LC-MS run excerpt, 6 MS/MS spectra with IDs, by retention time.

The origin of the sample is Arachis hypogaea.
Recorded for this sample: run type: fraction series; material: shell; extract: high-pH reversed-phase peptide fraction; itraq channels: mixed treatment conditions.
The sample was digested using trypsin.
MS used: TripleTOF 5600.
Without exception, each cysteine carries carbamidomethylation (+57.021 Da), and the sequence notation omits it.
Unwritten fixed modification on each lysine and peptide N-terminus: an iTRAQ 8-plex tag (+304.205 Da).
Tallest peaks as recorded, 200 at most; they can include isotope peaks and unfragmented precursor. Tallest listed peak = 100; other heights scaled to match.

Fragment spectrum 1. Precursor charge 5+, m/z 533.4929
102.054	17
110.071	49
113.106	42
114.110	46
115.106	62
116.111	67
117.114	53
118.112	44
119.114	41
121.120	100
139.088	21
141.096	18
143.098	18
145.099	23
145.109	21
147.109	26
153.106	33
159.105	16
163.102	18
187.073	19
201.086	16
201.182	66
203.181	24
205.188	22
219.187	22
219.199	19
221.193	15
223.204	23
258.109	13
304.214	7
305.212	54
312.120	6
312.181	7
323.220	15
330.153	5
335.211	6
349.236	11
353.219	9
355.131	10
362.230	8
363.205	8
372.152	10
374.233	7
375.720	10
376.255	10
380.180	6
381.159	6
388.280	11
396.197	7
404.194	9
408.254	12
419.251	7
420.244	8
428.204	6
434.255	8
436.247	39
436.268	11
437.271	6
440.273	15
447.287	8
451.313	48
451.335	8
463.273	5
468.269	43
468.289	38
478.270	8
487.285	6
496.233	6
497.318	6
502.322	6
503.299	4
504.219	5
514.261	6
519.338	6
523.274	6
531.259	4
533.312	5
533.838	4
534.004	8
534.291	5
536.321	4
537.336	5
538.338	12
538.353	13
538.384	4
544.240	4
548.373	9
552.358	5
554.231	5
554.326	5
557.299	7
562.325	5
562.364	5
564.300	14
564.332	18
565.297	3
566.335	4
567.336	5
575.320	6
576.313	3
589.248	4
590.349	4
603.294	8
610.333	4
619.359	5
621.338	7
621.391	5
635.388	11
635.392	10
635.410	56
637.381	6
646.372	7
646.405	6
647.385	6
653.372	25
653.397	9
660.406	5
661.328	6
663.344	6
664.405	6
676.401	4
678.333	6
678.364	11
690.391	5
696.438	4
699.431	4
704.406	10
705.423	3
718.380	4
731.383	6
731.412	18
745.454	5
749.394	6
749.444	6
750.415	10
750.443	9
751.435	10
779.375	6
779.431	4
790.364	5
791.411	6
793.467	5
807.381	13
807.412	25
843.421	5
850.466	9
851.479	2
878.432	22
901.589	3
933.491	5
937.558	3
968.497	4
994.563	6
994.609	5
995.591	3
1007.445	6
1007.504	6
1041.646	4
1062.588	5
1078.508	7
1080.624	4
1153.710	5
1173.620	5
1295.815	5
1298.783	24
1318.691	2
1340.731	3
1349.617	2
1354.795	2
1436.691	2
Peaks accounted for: {"121.12": "reporter ion", "116.11": "reporter ion", "115.11": "reporter ion", "635.41": "y3", "305.21": "tag ion", "117.11": "reporter ion", "451.31": "y1", "114.11": "reporter ion", "118.11": "reporter ion", "113.11": "reporter ion", "119.11": "reporter ion", "436.25": "b1", "807.41": "b5", "1298.78": "y7", "878.43": "b6", "102.05": "imm E", "538.35": "y2", "408.25": "a1", "678.36": "b4", "1078.51": "b8", "621.34": "b3", "661.33": "b4-NH3", "621.39": "y6^2", "793.47": "y10^2", "790.36": "b5-NH3", "536.32": "a2", "699.43": "y8^2"}
Peptide: MQGGEAEASTVGSSKPSK (secure, 99%)
Modified residues: only the fixed ones | Monoisotopic mass: 2662.4364 Da | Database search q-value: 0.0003

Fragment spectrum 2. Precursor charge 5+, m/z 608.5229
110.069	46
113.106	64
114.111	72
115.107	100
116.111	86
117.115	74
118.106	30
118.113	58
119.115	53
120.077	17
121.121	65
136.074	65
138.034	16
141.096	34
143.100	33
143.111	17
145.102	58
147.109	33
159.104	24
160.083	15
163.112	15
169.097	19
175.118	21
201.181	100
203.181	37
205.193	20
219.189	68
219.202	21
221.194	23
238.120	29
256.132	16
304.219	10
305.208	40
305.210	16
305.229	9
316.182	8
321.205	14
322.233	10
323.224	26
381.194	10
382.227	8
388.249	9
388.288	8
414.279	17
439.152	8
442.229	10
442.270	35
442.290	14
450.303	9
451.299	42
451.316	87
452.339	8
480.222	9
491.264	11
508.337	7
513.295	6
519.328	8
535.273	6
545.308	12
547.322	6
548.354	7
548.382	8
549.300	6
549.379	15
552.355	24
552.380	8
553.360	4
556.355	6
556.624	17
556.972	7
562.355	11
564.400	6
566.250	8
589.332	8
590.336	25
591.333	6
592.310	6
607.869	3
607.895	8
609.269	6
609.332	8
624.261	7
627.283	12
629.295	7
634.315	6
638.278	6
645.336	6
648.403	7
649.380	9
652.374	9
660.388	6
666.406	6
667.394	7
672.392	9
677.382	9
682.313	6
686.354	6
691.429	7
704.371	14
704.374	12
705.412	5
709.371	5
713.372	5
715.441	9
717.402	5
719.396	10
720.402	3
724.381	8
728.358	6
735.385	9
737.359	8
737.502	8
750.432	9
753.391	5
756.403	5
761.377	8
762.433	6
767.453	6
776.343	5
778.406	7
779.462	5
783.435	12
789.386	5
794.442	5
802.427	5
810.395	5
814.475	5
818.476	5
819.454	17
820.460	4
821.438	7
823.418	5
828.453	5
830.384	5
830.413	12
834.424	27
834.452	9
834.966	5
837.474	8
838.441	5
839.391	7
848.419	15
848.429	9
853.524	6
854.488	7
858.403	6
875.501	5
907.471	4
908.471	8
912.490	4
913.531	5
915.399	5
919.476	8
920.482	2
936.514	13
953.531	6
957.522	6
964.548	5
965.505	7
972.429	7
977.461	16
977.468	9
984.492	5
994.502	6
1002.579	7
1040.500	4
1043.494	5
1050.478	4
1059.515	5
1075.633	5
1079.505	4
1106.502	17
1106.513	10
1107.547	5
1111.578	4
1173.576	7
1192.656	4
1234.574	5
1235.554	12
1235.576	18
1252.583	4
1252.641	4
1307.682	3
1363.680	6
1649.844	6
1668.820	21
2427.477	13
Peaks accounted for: {"115.11": "reporter ion", "451.32": "y1", "116.11": "reporter ion", "117.12": "reporter ion", "114.11": "reporter ion", "121.12": "reporter ion", "136.07": "imm Y", "113.11": "reporter ion", "118.11": "reporter ion", "119.12": "reporter ion", "110.07": "imm H", "442.27": "b1", "118.11": "reporter ion", "834.42": "b9^2", "552.36": "y2", "1235.58": "b17-NH3^2", "1106.50": "b7", "414.28": "a1", "556.62": "b9^3", "305.21": "tag ion", "977.46": "b6", "848.42": "b5", "704.37": "b3", "936.51": "y6-NH3", "1235.55": "b8", "830.41": "b5-H2O", "381.19": "b4^2", "649.38": "y3-NH3", "677.38": "y10-H2O^2", "750.43": "y4-NH3", "480.22": "b6-H2O^2", "761.38": "b4", "837.47": "y5-NH3", "589.33": "b2", "854.49": "y5", "648.40": "y3-H2O", "686.35": "b3-H2O", "767.45": "y4", "666.41": "y3", "1649.84": "b9-H2O", "553.36": "y2 isotope"}
Peptide: HFDGSEEEKPASYVSTNTK (secure, 99%)
Modified residues: only the fixed ones | Monoisotopic mass: 3037.5761 Da | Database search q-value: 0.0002

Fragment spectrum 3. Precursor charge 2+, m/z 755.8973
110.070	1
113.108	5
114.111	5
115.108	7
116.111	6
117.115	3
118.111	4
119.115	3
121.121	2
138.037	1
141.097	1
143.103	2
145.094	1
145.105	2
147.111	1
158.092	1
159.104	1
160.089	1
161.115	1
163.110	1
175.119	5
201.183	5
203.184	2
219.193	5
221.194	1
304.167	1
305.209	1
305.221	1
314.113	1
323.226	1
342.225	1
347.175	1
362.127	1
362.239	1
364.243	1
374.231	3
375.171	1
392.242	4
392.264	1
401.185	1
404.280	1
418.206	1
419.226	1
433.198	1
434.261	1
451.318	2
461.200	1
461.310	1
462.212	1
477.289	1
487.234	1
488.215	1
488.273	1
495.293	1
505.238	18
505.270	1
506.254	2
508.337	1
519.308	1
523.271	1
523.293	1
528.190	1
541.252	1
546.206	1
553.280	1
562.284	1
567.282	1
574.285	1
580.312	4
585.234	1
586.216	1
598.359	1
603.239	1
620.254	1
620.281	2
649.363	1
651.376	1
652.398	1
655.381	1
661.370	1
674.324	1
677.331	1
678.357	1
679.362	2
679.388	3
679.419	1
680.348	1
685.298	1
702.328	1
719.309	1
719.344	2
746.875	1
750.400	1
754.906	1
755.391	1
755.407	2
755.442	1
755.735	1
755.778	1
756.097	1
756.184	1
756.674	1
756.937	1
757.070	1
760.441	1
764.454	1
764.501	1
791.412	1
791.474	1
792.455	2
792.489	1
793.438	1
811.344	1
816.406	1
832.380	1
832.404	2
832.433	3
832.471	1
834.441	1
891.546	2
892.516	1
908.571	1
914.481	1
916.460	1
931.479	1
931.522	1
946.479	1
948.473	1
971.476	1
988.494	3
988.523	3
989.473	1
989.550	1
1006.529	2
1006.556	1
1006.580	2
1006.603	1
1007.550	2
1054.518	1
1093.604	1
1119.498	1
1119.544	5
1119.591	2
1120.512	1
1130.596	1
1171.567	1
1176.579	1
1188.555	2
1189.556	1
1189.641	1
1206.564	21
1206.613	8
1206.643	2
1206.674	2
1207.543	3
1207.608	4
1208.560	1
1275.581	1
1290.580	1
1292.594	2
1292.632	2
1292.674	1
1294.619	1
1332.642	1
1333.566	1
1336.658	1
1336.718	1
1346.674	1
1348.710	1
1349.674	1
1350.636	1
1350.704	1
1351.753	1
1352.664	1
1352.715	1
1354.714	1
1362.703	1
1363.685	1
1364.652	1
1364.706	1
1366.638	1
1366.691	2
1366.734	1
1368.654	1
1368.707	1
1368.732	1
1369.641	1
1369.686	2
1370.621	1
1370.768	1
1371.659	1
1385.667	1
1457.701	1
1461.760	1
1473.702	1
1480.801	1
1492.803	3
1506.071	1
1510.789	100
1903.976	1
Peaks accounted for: {"1510.79": "p", "505.24": "y4", "115.11": "reporter ion", "116.11": "reporter ion", "1119.54": "y10", "175.12": "y1", "113.11": "reporter ion", "114.11": "reporter ion", "392.24": "b1", "580.31": "b3", "118.11": "reporter ion", "117.12": "reporter ion", "988.49": "y9", "119.12": "reporter ion", "679.39": "b4", "719.34": "y6", "792.46": "b5", "832.40": "y7", "121.12": "reporter ion", "505.27": "b2-H2O", "523.29": "b2", "603.24": "y5-NH3", "495.29": "a2", "651.38": "a4", "418.21": "y3", "1006.56": "b7", "931.48": "y8", "304.17": "y2", "158.09": "y1-NH3", "488.22": "y4-NH3", "487.23": "y4-H2O", "1336.66": "b10", "364.24": "a1", "1189.64": "b9-H2O", "1093.60": "b8", "661.37": "b4-H2O", "401.19": "y3-NH3", "620.25": "y5", "971.48": "y9-NH3"}
Peptide: SMGVIVDSNER (secure, 99%)
Modified residues: only the fixed ones | Monoisotopic mass: 1509.7764 Da | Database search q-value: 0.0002

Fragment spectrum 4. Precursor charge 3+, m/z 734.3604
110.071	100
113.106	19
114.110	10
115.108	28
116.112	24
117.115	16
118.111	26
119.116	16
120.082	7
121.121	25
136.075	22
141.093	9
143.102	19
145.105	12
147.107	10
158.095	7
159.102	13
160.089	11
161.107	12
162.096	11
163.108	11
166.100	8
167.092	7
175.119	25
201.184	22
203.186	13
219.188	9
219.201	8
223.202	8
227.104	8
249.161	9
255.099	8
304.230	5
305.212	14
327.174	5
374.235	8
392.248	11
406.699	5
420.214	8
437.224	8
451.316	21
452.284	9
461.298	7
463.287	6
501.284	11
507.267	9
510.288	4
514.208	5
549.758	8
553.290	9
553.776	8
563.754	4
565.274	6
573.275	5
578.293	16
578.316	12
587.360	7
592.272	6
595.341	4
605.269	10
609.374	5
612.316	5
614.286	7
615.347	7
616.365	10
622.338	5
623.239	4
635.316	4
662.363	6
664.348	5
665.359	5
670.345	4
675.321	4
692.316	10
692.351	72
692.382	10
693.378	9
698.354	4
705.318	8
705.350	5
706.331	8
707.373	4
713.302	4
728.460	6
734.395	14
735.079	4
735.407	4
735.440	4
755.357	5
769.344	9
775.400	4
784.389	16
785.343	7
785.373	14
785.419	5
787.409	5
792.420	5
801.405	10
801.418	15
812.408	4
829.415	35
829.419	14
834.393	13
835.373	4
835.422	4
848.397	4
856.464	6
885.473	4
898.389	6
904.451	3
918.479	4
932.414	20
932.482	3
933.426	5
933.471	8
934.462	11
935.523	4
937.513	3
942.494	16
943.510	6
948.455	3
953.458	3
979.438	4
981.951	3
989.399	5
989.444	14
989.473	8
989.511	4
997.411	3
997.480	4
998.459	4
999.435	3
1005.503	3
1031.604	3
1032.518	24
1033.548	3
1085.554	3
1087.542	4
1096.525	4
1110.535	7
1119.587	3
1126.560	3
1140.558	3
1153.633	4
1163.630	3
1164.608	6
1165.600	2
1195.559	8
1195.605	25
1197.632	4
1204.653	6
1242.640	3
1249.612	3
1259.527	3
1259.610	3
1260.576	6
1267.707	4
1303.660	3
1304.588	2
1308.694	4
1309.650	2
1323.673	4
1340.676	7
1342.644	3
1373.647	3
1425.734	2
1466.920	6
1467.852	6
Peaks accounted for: {"110.07": "imm H", "692.35": "b4", "829.42": "b5", "115.11": "reporter ion", "118.11": "reporter ion", "121.12": "reporter ion", "175.12": "y1", "1032.52": "y9-CH4SO", "116.11": "reporter ion", "136.08": "imm Y", "113.11": "reporter ion", "942.49": "b6", "117.12": "reporter ion", "119.12": "reporter ion", "801.42": "a5", "305.21": "tag ion", "578.32": "b3", "392.25": "b1", "114.11": "reporter ion", "553.29": "b7^2", "769.34": "y6", "437.22": "y3", "158.10": "y1-NH3", "898.39": "y7", "1204.65": "b8", "463.29": "b2", "565.27": "y4", "406.70": "b5-NH3^2", "755.36": "y12^2", "675.32": "b4-NH3", "979.44": "y8-H2O", "1087.54": "b7-H2O", "1096.53": "y9"}
Peptide: SADNHLYVVEGM(+15.99)QFDR (secure, 99%)
Modified residues: oxidation on M12 | Monoisotopic mass: 2200.0526 Da | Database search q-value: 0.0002

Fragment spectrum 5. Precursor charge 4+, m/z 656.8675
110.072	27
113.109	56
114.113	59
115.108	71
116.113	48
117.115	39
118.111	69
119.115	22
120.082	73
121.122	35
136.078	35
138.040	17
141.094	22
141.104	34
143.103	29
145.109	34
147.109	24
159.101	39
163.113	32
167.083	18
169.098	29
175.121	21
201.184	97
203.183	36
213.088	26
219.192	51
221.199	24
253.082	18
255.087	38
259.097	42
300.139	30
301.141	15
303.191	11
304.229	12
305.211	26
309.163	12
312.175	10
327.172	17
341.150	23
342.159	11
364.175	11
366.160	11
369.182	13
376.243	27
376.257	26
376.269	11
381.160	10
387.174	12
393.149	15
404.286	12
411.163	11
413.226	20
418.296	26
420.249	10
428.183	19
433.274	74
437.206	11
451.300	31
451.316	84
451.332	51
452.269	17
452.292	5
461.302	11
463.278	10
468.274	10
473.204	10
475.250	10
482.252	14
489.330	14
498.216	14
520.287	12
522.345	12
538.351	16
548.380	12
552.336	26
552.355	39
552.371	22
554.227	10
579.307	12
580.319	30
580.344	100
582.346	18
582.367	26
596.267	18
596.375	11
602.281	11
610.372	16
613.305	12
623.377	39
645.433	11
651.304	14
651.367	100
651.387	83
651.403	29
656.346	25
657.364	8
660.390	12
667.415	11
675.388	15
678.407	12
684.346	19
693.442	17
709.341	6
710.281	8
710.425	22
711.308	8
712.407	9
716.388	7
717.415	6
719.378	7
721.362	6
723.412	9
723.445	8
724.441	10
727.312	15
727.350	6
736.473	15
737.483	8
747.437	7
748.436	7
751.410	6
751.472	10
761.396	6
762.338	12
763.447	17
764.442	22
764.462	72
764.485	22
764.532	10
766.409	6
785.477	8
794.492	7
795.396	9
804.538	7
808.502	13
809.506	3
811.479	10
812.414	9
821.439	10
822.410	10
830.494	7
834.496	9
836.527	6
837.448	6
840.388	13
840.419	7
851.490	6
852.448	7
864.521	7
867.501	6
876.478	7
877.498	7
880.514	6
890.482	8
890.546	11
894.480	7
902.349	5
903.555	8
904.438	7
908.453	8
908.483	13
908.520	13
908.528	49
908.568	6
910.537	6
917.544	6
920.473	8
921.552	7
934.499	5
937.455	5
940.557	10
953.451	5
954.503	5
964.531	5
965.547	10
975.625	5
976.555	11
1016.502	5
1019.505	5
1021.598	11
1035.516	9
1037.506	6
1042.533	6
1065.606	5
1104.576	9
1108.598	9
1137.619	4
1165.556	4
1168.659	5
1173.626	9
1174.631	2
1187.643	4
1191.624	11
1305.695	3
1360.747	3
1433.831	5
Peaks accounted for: {"651.37": "b4", "580.34": "b3", "451.32": "y1", "433.27": "b2", "764.46": "b5", "115.11": "reporter ion", "118.11": "reporter ion", "114.11": "reporter ion", "113.11": "reporter ion", "116.11": "reporter ion", "117.12": "reporter ion", "121.12": "reporter ion", "300.14": "int. PAM", "552.34": "a3", "376.26": "b1", "582.37": "y2", "710.43": "y3", "119.12": "reporter ion", "413.23": "int. PAMI", "596.27": "int. PDQSPA", "736.47": "a5", "908.52": "y5", "387.17": "int. SPAM", "976.56": "b7", "1191.62": "b9", "1021.60": "y6", "811.48": "y4", "1173.63": "b9-H2O", "737.48": "a5 isotope", "717.42": "y10^2", "1433.83": "y10", "1174.63": "b9-H2O isotope"}
Peptide: AGFAIPDQSPAMIIPTQMK (secure, 99%)
Modified residues: only the fixed ones | Monoisotopic mass: 2623.4327 Da | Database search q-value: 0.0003

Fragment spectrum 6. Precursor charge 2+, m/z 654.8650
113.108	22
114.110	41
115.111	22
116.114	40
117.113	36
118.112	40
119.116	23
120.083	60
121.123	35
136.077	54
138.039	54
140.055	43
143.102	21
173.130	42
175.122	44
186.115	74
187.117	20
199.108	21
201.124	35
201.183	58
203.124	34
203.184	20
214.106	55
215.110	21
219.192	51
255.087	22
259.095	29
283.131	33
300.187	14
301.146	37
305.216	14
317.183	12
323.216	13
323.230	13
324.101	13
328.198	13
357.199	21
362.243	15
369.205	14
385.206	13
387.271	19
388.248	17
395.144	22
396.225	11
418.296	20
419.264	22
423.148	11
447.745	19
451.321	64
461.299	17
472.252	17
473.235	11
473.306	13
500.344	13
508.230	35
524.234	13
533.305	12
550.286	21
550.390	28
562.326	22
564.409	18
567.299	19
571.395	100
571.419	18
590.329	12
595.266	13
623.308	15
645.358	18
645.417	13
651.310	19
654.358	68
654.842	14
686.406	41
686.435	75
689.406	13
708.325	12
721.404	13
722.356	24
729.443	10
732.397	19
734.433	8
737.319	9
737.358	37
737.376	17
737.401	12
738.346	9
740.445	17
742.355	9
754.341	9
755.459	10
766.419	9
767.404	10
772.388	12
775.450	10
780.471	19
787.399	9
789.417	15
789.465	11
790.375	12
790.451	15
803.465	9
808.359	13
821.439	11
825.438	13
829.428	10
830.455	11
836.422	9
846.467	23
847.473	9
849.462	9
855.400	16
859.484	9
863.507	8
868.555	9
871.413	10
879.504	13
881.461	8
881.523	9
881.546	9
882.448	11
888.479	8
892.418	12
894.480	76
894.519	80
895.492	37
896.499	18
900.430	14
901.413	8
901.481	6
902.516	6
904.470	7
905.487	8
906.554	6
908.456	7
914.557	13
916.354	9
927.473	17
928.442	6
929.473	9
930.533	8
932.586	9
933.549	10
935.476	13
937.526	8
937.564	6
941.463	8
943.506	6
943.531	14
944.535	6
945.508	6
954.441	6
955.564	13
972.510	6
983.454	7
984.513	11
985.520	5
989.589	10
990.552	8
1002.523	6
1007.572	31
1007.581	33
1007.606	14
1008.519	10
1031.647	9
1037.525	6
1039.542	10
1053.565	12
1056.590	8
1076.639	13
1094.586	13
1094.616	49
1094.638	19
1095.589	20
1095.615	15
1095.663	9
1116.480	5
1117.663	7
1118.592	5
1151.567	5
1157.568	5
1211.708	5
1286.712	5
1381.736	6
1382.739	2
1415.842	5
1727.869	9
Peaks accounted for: {"136.08": "imm Y", "175.12": "y1", "686.41": "b4", "114.11": "reporter ion", "116.11": "reporter ion", "118.11": "reporter ion", "737.36": "y6", "117.11": "reporter ion", "119.12": "reporter ion", "113.11": "reporter ion", "115.11": "reporter ion", "623.31": "y5", "473.31": "b2", "849.46": "b5", "836.42": "y7"}
Peptide: APVNYEGVR (probable, 90%)
Modified residues: only the fixed ones | Monoisotopic mass: 1307.7141 Da | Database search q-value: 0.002